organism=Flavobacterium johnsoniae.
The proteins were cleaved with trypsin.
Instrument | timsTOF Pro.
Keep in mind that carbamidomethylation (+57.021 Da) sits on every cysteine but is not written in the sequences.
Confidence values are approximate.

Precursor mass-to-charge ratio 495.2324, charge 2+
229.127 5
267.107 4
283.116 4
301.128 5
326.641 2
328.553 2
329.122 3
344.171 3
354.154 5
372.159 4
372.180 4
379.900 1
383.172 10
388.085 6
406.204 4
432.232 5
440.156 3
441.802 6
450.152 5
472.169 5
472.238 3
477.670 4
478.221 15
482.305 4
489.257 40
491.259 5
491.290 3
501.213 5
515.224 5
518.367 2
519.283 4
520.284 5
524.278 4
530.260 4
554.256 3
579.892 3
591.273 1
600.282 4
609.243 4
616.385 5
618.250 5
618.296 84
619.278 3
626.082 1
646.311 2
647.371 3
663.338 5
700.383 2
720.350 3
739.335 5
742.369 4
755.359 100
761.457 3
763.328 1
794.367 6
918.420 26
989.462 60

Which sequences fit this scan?
AYHEGWAR - 99%

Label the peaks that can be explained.
y2-NH3+ at 229.127, internal HE at 267.107, internal YH at 301.128, a3+ at 344.171, b3-H2O+ at 354.154, y3+ at 432.232, y4-NH3+ at 472.238, y4+ at 489.257, b4+ at 501.213, y5-H2O+ at 600.282, y5+ at 618.296, y6+ at 755.359, y7+ at 918.420, p+ at 989.462

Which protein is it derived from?
Glycoamylase-like domain-containing protein (SAMN05444388_10452, A0A1M5M569), residues 243 to 250 (other genes whose proteins hold it: 1).